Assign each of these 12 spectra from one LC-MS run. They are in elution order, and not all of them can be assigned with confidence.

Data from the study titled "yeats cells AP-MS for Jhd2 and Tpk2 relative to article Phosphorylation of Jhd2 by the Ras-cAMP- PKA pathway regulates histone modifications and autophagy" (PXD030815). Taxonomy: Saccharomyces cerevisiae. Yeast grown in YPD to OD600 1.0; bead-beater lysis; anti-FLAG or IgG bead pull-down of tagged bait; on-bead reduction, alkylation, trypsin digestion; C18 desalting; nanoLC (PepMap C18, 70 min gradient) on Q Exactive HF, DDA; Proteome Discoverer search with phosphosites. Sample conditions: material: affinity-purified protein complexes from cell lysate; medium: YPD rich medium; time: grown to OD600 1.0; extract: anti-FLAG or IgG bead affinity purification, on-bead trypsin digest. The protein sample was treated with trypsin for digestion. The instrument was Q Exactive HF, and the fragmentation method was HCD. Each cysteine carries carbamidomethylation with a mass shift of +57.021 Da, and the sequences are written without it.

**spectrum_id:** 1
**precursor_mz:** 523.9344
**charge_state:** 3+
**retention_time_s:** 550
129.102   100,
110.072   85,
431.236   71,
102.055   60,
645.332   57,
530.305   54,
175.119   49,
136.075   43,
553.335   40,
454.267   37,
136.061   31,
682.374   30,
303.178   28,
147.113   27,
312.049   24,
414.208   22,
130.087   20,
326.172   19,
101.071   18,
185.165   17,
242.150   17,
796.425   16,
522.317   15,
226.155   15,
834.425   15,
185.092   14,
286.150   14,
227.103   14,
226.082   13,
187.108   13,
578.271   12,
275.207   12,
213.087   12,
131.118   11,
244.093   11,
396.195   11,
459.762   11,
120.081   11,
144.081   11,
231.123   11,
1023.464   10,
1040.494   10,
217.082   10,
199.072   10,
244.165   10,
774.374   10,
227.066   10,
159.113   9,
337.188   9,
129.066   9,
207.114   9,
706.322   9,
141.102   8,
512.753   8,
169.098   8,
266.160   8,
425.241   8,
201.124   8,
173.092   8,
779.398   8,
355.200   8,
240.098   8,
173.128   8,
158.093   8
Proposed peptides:
* KPEVVENEDVQQR (confidence 0.99)
Chemical formula: C65H108N20O25
Matched intensity: 47%
Protein match: U4/U6 small nuclear ribonucleoprotein PRP4 (PRP4, P20053)
Location: 60-72
Species: Saccharomyces cerevisiae
Annotated peaks:
y3	431.236
imm(E)	102.055
y5	645.332
y4	530.305
y1	175.119
b5	553.335
b4	454.267
b6	682.374
y2	303.178
y3-NH3	414.208
int. PEV	326.172
imm(Q)	101.071
b7	796.425
b2	226.155
y2-NH3	286.150
b9-NH3	1023.464
b9	1040.494
y6	774.374
b3-H2O	337.188
b3-H2O^2	169.098
int. PEVV	425.241
b7-NH3	779.398
b3	355.200
y1-NH3	158.093

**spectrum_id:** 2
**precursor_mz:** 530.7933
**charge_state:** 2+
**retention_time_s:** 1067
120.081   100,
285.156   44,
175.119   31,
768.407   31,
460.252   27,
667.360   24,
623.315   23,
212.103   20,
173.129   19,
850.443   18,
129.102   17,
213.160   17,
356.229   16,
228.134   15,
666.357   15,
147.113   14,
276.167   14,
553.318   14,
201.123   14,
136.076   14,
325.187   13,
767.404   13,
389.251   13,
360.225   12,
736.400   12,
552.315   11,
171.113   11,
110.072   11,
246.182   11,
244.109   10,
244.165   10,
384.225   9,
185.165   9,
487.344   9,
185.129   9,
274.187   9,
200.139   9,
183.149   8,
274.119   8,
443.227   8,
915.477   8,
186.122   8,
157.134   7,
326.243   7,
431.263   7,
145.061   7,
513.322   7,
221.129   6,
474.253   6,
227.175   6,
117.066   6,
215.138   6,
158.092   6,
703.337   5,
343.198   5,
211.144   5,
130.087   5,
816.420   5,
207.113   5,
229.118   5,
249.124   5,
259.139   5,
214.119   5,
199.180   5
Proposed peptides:
* LPNIYPSTR (confidence 0.99)
Chemical formula: C48H77N13O14
Matched intensity: 24%
Protein match: 26S proteasome regulatory subunit 4 homolog (RPT2, P40327)
Location: 46-54
Species: Saccharomyces cerevisiae
Annotated peaks:
y1	175.119
y4	460.252
y5	623.315
y7	850.443
y2	276.167
imm(Y)	136.076
b3	325.187
b7-H2O	767.404
y6	736.400
a2	183.149
y4-NH3	443.227
y8^2	474.253
y1-NH3	158.092
b2	211.144
y2-NH3	259.139

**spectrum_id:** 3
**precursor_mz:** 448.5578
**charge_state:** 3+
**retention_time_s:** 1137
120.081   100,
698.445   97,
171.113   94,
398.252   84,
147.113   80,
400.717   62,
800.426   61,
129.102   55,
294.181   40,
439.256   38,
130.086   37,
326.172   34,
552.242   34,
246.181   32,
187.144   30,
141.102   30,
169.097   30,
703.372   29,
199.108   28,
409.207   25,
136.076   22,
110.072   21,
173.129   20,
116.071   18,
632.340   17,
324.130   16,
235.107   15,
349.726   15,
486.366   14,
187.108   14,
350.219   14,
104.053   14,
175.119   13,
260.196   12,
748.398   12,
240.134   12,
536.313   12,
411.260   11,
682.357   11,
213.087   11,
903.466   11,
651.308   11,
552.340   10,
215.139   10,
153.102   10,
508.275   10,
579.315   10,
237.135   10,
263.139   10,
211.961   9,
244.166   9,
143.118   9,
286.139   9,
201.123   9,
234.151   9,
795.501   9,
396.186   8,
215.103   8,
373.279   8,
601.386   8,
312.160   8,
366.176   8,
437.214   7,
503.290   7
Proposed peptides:
* ADHLDVNAVDFK (confidence 0.99)
Chemical formula: C59H90N16O20
Matched intensity: 30%
Protein match: Ubiquitin carboxyl-terminal hydrolase 12 (UBP12, P39538)
Location: 264-275
Species: Saccharomyces cerevisiae
Annotated peaks:
imm(F)	120.081
y1	147.113
y1-H2O	129.102
y2	294.181
y1-NH3	130.086
b5	552.242
y3	409.207
imm(H)	110.072
b3	324.130
b6	651.308
y4	508.275
y5	579.315
int. AVD	286.139
int. DHL	366.176
b4	437.214
Likely co-fragmented peptide: TPPDILIK (2+), giving b2 199.108, y2 260.196, y3 373.279, y4 486.366, y6 698.445, y7 795.501

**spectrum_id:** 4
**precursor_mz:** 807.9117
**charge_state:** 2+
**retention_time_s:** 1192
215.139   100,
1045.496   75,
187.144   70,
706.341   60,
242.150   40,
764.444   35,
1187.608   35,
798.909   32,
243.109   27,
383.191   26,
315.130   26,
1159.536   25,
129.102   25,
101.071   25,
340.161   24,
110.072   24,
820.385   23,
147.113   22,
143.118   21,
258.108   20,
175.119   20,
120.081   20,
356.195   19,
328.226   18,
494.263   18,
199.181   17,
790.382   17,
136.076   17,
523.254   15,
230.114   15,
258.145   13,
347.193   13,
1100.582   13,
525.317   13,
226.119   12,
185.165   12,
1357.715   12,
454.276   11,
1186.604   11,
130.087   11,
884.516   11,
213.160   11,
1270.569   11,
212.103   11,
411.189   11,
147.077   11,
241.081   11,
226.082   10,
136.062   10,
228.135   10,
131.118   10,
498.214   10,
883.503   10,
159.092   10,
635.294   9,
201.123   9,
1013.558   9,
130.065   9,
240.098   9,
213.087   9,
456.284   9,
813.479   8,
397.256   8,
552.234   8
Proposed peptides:
* TLIQNPQNPDFAEK (confidence 0.99)
Chemical formula: C71H111N19O24
Matched intensity: 58%
Protein match: THO complex subunit 2 (THO2, P53552)
Location: 1357-1370
Species: Saccharomyces cerevisiae
Annotated peaks:
b2	215.139
y9	1045.496
a2	187.144
y6	706.341
int. IQ	242.150
parent-H2O^2	798.909
int. QN	243.109
y10	1159.536
y1-H2O	129.102
imm(Q)	101.071
int. QNP	340.161
y7	820.385
y1	147.113
imm(F)	120.081
int. IQN	356.195
b3	328.226
y4	494.263
y9^2	523.254
y2-H2O	258.145
y3	347.193
int. PQ	226.119
y1-NH3	130.087
y11-NH3	1270.569
int. NP	212.103
y11-H2O^2	635.294
int. PD	213.087
b4	456.284

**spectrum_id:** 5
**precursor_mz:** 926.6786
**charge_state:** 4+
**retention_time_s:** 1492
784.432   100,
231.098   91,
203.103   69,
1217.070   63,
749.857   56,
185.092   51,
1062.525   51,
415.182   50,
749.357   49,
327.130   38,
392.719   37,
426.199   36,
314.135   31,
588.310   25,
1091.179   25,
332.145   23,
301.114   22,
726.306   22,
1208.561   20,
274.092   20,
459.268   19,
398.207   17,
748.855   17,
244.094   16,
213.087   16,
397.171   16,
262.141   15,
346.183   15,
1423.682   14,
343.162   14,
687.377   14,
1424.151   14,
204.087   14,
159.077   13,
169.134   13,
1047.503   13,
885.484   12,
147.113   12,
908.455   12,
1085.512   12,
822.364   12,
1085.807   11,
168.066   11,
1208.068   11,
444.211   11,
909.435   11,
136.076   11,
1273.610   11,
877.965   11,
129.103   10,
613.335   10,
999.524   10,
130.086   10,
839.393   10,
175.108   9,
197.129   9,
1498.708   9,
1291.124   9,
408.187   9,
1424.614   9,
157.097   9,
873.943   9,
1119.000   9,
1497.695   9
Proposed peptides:
* TETTPDNVGQDIPVNAHSVHEECSSNTPVEINGR (confidence 0.90)
Chemical formula: C151H239N47O60S
Matched intensity: 57%
Protein match: cAMP-dependent protein kinase type 3 (TPK3, P05986)
Location: 20-53
Species: Saccharomyces cerevisiae
Annotated peaks:
y7	784.432
b2	231.098
a2	203.103
y22^2	1217.070
b4-H2O	415.182
int. PDN	327.130
y7^2	392.719
int. PDNV	426.199
b3-H2O	314.135
y5	588.310
y30^3	1091.179
b3	332.145
int. GQD	301.114
y22-NH3^2	1208.561
y4	459.268
int. QD	244.094
b2-H2O	213.087
y3	346.183
y6	687.377
int. PV-CO	169.134
y8	885.484
y22-H2O^2	1208.068
y23^2	1273.610
int. VG-CO	129.103
y9	999.524
int. PV	197.129
int. VG	157.097
y20^2	1119.000

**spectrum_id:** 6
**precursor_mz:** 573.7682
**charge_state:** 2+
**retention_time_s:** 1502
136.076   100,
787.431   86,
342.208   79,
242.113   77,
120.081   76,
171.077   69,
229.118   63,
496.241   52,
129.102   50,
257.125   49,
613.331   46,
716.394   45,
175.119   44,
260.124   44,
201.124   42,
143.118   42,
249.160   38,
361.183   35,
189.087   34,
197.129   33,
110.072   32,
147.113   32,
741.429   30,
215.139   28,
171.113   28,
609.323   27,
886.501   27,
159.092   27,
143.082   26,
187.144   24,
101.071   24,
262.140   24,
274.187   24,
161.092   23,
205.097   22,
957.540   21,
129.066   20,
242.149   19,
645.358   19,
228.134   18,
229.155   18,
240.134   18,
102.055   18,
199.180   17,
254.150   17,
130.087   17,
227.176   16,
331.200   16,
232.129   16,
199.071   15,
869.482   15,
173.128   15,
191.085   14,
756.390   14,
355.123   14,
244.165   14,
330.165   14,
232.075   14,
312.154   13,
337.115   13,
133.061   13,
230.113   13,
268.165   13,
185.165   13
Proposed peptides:
* ESSSFISFDK (confidence 0.99)
Chemical formula: C51H75N11O19
Matched intensity: 18%
Protein match: V0 assembly protein 1 (VOA1, P53262)
Location: 29-38
Species: Saccharomyces cerevisiae
Annotated peaks:
imm(F)	120.081
y4	496.241
y1-H2O	129.102
a2	189.087
y1	147.113
y5	609.323
y2	262.140
a1	102.055
y1-NH3	130.087
b2-H2O	199.071
y6	756.390

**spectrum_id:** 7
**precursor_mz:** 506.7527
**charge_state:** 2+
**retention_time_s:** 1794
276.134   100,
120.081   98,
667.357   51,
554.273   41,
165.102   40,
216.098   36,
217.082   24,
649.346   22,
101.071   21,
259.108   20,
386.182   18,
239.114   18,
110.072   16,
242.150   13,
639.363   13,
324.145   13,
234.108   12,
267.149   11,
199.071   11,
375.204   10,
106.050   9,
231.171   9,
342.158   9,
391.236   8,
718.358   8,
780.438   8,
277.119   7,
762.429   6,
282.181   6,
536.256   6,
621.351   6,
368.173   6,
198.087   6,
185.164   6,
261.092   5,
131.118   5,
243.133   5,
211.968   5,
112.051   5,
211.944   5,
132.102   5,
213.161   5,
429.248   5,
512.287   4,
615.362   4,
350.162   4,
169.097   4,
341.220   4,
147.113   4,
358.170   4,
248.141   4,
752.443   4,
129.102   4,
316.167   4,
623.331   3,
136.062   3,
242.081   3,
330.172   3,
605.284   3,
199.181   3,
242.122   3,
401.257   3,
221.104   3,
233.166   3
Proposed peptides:
* FFIEDVDK (confidence 0.90)
Chemical formula: C48H69N9O15
Matched intensity: 16%
Protein match: Cytosolic neutral trehalase (NTH1, P32356)
Location: 97-104
Species: Saccharomyces cerevisiae
Annotated peaks:
imm(F)	120.081
a2	267.149
y6	718.358
y1	147.113
y1-H2O	129.102
y5	605.284

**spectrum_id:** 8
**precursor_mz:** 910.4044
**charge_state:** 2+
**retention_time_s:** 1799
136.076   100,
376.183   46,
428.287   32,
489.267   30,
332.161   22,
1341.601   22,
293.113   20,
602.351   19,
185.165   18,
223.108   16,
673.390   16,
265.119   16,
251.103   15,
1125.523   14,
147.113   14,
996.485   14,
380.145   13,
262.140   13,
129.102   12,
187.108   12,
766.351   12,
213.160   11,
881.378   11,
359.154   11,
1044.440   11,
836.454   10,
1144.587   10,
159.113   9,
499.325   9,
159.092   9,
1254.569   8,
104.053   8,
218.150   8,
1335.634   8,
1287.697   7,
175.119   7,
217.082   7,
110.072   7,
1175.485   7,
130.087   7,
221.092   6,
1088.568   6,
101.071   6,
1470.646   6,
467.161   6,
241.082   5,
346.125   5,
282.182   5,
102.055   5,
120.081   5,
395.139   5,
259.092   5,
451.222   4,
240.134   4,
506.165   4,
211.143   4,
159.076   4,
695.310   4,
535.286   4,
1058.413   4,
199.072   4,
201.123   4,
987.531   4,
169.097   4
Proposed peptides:
* VSYESEECYALINDK (confidence 0.99)
Chemical formula: C78H118N18O30S
Matched intensity: 67%
Protein match: Protein TMA108 (TMA108, P40462)
Location: 576-590
Species: Saccharomyces cerevisiae
Annotated peaks:
imm(Y)	136.076
y3	376.183
y4	489.267
b3-H2O	332.161
y11	1341.601
int. YE	293.113
y5	602.351
int. SY-CO	223.108
y6	673.390
int. YE-CO	265.119
int. SY	251.103
y9	1125.523
y1	147.113
y8	996.485
int. SYE	380.145
y2	262.140
y1-H2O	129.102
b2	187.108
y3-NH3	359.154
y7	836.454
a2	159.113
y10	1254.569
int. ES	217.082
y1-NH3	130.087
y12	1470.646
int. EE-H2O	241.082
int. ESE	346.125
imm(E)	102.055
int. CYA	395.139
int. EE	259.092
int. ES-H2O	199.072
b2-H2O	169.097

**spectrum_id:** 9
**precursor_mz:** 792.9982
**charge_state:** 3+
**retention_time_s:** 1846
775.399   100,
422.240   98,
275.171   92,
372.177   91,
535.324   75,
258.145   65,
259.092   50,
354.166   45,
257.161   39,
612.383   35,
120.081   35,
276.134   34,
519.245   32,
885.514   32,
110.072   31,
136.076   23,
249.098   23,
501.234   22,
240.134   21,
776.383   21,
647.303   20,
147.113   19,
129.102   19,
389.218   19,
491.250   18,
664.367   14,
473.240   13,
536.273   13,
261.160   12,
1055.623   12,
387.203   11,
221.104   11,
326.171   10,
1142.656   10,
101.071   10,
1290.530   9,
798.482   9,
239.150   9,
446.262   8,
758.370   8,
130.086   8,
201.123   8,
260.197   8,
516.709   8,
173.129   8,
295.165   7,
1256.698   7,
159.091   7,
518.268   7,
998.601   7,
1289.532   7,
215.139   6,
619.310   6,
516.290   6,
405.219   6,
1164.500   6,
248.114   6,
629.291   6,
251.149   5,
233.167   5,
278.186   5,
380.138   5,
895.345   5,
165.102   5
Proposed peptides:
* QHMANEMAHYAADCWDGELK (confidence 0.60)
Annotated peaks:
imm(H)	110.072
imm(Y)	136.076
b2-NH3	249.098
y1	147.113
y1-H2O	129.102
a1	101.071
y4	446.262
y1-NH3	130.086
y2	260.197
b9-H2O^2	516.709
imm(W)	159.091
y10	1164.500
b2-H2O	248.114
b3-NH3	380.138
b8-H2O	895.345
Likely co-fragmented peptide: VTGANSGISSVPINLR (2+), giving b2 201.123, b3 258.145, y5 612.383, y7 798.482, y8 885.514, y9 998.601, y10 1055.623, y11 1142.656, y12 1256.698

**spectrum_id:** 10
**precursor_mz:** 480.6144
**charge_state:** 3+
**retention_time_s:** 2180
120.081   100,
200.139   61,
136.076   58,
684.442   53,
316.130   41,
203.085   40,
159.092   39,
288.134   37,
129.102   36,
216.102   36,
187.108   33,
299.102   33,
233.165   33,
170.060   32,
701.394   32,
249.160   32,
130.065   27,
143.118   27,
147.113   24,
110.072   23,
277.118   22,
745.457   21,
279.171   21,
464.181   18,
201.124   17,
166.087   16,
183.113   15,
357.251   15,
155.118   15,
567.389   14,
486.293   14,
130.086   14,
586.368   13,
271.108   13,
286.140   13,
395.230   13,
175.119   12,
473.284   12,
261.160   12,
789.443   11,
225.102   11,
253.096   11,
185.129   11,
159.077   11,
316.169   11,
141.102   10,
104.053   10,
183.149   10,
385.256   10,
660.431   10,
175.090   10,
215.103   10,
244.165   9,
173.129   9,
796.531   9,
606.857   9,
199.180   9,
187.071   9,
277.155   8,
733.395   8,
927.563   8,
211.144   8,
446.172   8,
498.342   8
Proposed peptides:
* NIADVMTKPLPIK (confidence 0.90)
Chemical formula: C65H114N16O18S
Matched intensity: 15%
Annotated peaks:
a2	200.139
y1-H2O	129.102
y1	147.113
y3	357.251
y5	567.389
y1-NH3	130.086
imm(M)	104.053
y7	796.531
y11^2	606.857
y8	927.563

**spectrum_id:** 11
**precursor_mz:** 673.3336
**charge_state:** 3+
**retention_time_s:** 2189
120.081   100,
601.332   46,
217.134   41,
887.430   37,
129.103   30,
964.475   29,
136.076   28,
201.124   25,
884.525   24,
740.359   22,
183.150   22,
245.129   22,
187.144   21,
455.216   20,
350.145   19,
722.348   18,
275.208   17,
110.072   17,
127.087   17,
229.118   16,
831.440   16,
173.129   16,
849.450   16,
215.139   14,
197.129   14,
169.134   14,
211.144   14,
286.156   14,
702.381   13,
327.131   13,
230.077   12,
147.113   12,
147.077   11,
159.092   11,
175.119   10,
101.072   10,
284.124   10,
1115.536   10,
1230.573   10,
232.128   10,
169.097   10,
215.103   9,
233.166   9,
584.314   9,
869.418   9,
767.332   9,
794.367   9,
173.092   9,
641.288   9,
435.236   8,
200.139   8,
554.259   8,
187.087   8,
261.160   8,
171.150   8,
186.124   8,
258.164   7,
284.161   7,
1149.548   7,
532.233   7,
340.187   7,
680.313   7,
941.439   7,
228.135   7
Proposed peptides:
* FPPLEDQNIDFTPNDKK (confidence 0.99)
Chemical formula: C91H136N22O30
Matched intensity: 44%
Protein match: Clathrin light chain (CLC1, P17891)
Location: 5-21
Species: Saccharomyces cerevisiae
Annotated peaks:
imm(F)	120.081
y5	601.332
a2	217.134
y15^2	887.430
y1-H2O	129.103
y8	964.475
b2	245.129
int. PLED	455.216
y2	275.208
y7-H2O	831.440
y7	849.450
y6	702.381
int. PND	327.131
y1	147.113
imm(Q)	101.072
b5	584.314
int. PLE	340.187
b8	941.439

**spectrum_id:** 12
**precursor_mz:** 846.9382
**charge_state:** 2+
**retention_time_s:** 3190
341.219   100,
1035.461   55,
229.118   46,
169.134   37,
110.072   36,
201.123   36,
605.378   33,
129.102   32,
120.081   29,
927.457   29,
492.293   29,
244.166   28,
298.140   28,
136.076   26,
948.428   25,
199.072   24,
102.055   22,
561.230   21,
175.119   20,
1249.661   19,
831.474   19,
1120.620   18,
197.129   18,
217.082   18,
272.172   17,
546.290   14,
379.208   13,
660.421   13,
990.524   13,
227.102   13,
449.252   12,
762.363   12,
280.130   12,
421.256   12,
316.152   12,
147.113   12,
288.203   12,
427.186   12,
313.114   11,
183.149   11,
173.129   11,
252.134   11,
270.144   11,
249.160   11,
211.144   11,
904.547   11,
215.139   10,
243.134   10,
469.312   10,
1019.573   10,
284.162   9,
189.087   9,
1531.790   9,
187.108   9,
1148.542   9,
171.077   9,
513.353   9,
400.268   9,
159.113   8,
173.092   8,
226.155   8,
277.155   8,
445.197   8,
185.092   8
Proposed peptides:
* DGTGLETDMIFLKPR (confidence 0.90)
Chemical formula: C74H121N19O24S
Matched intensity: 16%
Protein match: Nuclear polyadenylated RNA-binding protein 3 (NAB3, P38996)
Location: 476-490
Species: Saccharomyces cerevisiae
Annotated peaks:
imm(F)	120.081
imm(E)	102.055
y1	175.119
y10	1249.661
y9	1120.620
y2	272.172
y5	660.421
b4-H2O	313.114
y7	904.547
y8	1019.573
y4	513.353
y3	400.268